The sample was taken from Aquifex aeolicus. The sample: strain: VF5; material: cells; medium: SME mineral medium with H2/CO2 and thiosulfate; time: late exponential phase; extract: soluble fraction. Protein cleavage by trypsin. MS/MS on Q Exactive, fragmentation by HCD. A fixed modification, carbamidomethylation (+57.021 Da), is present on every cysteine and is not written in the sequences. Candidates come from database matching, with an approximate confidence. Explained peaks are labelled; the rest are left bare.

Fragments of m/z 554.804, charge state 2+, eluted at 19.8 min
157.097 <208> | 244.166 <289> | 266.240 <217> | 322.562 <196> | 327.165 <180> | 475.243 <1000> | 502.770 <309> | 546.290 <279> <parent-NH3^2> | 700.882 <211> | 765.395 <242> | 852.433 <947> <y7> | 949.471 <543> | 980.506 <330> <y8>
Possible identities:
1. KQELVNSYK (prob. 90%)
Modifications: none
Chemical formula: C49H81N13O16
Calculated monoisotopic mass: 1107.5924 Da
Bonds covered: 2 of 8
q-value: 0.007
Protein: Large ribosomal subunit protein uL10 (rplJ, O67760)
Organism: Aquifex aeolicus
Precursor neutral mass: 1107.593 Da